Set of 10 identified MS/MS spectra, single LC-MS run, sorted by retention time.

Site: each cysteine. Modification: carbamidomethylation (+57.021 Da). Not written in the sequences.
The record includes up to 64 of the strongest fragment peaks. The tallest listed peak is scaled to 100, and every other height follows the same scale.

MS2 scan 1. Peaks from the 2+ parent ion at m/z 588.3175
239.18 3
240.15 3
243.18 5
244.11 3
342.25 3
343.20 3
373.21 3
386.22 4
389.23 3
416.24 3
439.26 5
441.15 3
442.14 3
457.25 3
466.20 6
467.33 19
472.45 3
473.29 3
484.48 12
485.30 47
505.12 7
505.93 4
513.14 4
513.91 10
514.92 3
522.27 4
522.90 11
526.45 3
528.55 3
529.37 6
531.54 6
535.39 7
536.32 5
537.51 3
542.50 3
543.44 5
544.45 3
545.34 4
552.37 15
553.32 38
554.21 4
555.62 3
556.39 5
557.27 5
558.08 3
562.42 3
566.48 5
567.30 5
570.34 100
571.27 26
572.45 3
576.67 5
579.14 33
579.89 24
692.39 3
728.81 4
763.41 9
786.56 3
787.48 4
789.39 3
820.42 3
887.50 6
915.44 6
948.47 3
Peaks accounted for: 389.23 = y3 +KEL, 692.39 = y6 +SSE, 820.42 = y7 +K, 948.47 = y8 +Q, 484.48 = b4, 787.48 = b7 +SSE, 915.44 = b8 +K, 243.18 = y2-H2O, 466.20 = b4-H2O, 467.33 = b4-NH3, 553.32 = b5-H2O, 513.91 = b9-H2O(2+), 579.14 = parent-H2O(2+)
Candidate sequences:
1. NLQKSSEKEL | very strong, 99%

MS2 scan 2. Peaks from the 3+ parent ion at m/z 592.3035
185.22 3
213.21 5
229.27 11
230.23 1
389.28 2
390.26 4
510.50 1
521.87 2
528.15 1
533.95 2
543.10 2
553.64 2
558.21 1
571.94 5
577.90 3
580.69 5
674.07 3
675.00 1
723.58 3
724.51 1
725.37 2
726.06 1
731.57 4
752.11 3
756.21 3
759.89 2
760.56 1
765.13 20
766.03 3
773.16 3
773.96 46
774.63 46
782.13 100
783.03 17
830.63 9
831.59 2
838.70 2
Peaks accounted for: 229.27 = y2 +PL, 830.63 = y7, 674.07 = y12(2+), 731.57 = y13(2+) +D, 782.13 = y14(2+) +T, 838.70 = y15(2+) +I, 213.21 = b2 +VI, 723.58 = b13(2+), 773.96 = b14(2+) +T, 773.16 = y14-H2O(2+), 765.13 = b14-H2O(2+), 185.22 = a2, 831.59 = y7+i
Candidate sequences:
1. VITDGRSDTQRDTTPL | strong, 90%

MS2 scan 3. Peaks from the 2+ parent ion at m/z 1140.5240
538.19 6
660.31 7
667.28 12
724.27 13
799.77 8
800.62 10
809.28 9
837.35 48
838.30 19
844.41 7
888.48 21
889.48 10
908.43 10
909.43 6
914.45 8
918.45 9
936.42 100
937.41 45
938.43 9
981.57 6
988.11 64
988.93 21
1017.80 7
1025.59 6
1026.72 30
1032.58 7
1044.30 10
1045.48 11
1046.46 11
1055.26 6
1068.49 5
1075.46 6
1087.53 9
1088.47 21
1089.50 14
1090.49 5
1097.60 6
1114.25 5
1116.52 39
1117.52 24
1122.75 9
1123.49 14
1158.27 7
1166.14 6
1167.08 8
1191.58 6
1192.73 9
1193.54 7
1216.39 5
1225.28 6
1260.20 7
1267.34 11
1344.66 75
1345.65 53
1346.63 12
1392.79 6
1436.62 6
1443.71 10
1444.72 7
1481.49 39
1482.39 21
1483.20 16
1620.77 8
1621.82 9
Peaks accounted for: 660.31 = y6, 844.41 = y8 +PS, 1032.58 = y10 +TS, 1344.66 = y13 +PSK, 1443.71 = y14 +V, 538.19 = b4, 667.28 = b5 +E, 724.27 = b6 +G, 837.35 = b7 +L, 936.42 = b8 +V, 1436.62 = b13, 1620.77 = b15 +PS, 1026.72 = b19(2+), 914.45 = y9-NH3, 918.45 = b8-H2O, 809.28 = a7, 908.43 = a8, 838.30 = b7+i, 937.41 = b8+i, 1345.65 = y13+i, 1444.72 = y14+i, 1621.82 = b15+i
Candidate sequences:
1. [Gln->pyro-Glu]-QCHEEGLVPSKTSPSEACAPL | very strong, 99%

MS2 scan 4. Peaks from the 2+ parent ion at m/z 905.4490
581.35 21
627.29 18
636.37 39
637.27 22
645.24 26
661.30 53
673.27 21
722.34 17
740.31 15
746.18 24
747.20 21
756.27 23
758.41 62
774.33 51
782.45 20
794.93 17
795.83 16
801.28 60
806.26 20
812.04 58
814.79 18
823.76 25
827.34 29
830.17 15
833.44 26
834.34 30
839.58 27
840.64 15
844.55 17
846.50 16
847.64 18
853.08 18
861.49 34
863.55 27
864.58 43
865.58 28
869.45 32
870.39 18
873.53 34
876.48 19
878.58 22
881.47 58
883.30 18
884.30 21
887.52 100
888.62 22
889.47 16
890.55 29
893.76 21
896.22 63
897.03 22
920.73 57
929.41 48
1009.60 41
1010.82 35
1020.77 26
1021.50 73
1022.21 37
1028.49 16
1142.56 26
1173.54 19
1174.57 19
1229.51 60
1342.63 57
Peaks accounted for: 801.28 = y6, 929.41 = y7 +K, 1028.49 = y8 +V, 1142.56 = y9 +N, 1229.51 = y10 +S, 1342.63 = y11 +I, 581.35 = b6, 782.45 = b8 +SN, 881.47 = b9 +V, 1009.60 = b10 +K, 863.55 = b9-H2O, 896.22 = parent-H2O(2+)
Candidate sequences:
1. VGPTIISNVKPNM[Oxidation]TCY | very strong, 99%

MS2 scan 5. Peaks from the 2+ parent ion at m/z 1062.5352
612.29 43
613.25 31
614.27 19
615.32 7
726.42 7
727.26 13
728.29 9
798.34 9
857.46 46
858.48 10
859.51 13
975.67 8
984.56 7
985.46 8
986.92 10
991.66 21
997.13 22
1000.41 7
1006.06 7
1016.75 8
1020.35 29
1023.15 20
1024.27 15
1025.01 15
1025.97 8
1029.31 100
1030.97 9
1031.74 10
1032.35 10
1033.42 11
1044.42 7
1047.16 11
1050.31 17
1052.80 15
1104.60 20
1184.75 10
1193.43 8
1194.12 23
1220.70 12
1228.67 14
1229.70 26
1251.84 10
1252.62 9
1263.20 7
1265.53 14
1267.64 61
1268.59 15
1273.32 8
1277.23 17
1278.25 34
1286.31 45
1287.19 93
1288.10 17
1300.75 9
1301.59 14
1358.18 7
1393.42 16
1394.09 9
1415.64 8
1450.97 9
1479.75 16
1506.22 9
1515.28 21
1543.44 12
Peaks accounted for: 857.46 = y8, 1020.35 = y9 +Y, 1265.53 = y12 +SSA, 859.51 = b8, 1033.42 = b10 +SS, 1104.60 = b11 +A, 1267.64 = b12 +Y, 726.42 = b14(2+) +PS, 1016.75 = b10-NH3, 858.48 = y8+i, 1268.59 = b12+i
Candidate sequences:
1. FGKLDGQISSAYPSQEGQVL | strong, 90%

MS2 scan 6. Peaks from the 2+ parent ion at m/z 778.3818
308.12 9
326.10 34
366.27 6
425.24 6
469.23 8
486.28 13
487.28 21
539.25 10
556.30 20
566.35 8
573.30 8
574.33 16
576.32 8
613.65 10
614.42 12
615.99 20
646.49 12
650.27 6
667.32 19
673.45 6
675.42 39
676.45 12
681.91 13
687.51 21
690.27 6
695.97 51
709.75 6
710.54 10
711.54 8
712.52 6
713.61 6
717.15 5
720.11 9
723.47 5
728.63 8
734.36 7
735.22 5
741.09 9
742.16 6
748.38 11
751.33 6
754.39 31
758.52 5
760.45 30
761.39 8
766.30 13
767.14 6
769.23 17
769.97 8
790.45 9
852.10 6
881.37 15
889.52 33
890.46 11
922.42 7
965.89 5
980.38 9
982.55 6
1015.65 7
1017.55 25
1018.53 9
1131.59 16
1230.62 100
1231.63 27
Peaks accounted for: 326.10 = y2 +CF, 425.24 = y3 +V, 539.25 = y4 +N, 667.32 = y5 +Q, 766.30 = y6 +V, 881.37 = y7 +D, 980.38 = y8 +V, 366.27 = b3 +VHE, 576.32 = b5 +PL, 675.42 = b6 +V, 790.45 = b7 +D, 889.52 = b8 +V, 1017.55 = b9 +Q, 1131.59 = b10 +N, 566.35 = b10(2+), 1230.62 = b11 +V, 615.99 = b11(2+), 695.97 = b12(2+) +C, 308.12 = y2-H2O, 650.27 = y5-NH3, 748.38 = y6-H2O, 769.23 = parent-H2O(2+), 676.45 = b6+i, 767.14 = y6+i, 890.46 = b8+i, 1018.53 = b9+i, 1231.63 = b11+i
Candidate sequences:
1. VHEPLVDVQNVCF | very strong, 99%

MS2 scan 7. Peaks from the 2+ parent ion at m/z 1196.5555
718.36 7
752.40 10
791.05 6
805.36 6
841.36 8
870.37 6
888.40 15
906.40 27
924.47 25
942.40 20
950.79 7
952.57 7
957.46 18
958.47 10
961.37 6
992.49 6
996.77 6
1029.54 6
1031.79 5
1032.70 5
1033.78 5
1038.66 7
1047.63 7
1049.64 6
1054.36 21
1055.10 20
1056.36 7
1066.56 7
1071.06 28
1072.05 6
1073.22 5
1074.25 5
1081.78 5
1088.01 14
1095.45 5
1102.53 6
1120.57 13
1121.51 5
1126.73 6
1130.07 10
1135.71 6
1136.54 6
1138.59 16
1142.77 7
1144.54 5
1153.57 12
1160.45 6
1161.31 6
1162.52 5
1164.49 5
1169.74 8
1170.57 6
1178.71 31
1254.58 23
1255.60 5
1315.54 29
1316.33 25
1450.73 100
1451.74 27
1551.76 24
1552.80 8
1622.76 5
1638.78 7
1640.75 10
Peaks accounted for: 752.40 = y7, 952.57 = y9 +TV, 1066.56 = y10 +N, 1153.57 = y11 +S, 1254.58 = y12 +T, 1450.73 = y14 +PV, 1551.76 = y15 +T, 1638.78 = y16 +S, 841.36 = b8, 942.40 = b9 +T, 1138.59 = b11 +PV, 1640.75 = b16, 924.47 = b9-H2O, 1120.57 = b11-H2O, 1622.76 = b16-H2O, 1121.51 = b11-H2O+i, 1255.60 = y12+i, 1451.74 = y14+i, 1552.80 = y15+i
Candidate sequences:
1. DFTTTSTSTPVTSNTVTGETTPF | strong, 90%

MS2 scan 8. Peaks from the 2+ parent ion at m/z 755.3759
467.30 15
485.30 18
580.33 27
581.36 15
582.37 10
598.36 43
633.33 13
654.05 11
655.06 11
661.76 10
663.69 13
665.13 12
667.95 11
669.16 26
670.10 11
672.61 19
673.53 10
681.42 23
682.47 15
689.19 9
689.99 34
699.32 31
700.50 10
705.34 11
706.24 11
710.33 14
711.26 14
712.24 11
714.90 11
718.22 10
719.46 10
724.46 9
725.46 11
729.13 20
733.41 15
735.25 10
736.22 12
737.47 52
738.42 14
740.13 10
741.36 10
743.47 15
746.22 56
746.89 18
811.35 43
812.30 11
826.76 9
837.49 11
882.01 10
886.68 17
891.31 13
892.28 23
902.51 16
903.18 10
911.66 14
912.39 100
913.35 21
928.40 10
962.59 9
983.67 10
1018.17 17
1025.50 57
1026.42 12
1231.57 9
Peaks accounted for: 710.33 = y6, 811.35 = y7 +T, 912.39 = y8 +T, 1025.50 = y9 +L, 485.30 = b5, 598.36 = b6 +L, 699.32 = b7 +T, 1231.57 = b12, 467.30 = b5-H2O, 580.33 = b6-H2O, 681.42 = b7-H2O, 746.22 = parent-H2O(2+), 700.50 = b7+i, 812.30 = y7+i, 913.35 = y8+i, 1026.42 = y9+i
Candidate sequences:
1. GLNTVLTTDNSDLF | strong, 90%

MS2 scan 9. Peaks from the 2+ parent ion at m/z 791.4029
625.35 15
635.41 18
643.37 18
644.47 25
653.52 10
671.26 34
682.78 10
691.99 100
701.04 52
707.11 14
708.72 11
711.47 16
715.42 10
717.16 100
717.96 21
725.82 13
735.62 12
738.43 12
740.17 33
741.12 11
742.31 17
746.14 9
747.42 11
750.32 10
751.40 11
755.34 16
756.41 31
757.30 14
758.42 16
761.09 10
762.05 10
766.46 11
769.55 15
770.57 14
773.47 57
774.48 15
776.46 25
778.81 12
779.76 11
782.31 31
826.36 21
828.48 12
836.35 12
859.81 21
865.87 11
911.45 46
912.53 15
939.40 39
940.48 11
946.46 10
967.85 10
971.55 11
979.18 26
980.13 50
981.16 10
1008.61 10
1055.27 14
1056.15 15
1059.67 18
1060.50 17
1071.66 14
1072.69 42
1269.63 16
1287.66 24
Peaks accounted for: 711.47 = y6, 826.36 = y7 +D, 939.40 = y8 +I, 643.37 = b8, 756.41 = b9 +I, 1287.66 = b14, 625.35 = b8-H2O, 738.43 = b9-H2O, 1269.63 = b14-H2O, 782.31 = parent-H2O(2+), 757.30 = b9+i
Candidate sequences:
1. GGLSGATVIDSLDTLY | strong, 90%

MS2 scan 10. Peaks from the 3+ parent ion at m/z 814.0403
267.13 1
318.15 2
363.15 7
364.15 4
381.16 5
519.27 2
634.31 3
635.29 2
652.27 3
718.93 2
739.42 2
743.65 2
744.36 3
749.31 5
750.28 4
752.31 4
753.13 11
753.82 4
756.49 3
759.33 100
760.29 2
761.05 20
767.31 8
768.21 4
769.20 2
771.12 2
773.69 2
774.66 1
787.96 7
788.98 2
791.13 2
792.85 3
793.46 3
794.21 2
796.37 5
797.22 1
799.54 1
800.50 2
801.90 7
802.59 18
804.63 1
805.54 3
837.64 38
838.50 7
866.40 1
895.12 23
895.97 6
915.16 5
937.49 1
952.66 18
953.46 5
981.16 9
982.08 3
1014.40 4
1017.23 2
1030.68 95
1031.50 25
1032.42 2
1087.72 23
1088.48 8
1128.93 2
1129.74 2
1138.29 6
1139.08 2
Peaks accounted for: 381.16 = y3 +NTF, 652.27 = y6 +DGV, 767.31 = y7 +D, 744.36 = b7, 752.31 = b13(2+), 787.96 = b14(2+) +A, 837.64 = b15(2+) +V, 895.12 = b16(2+) +D, 952.66 = b17(2+) +D, 981.16 = b18(2+) +G, 1030.68 = b19(2+) +V, 1087.72 = b20(2+) +N, 1138.29 = b21(2+) +T, 759.33 = b21(3+), 363.15 = y3-H2O, 634.31 = y6-H2O, 749.31 = y7-H2O, 635.29 = y6-H2O+i, 768.21 = y7+i
Candidate sequences:
1. RGSTDNLMDDIERAVDDGVNTF | strong, 90%

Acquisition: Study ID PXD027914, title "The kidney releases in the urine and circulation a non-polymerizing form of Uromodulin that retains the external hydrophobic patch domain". Taxon: Homo sapiens. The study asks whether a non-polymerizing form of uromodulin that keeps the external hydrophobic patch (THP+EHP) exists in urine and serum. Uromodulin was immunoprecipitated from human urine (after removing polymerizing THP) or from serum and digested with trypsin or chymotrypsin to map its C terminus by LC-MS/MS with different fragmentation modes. The enzyme used for digestion was chymotrypsin. Fragmentation = CID. Fragment m/z values are accurate only to about 0.5.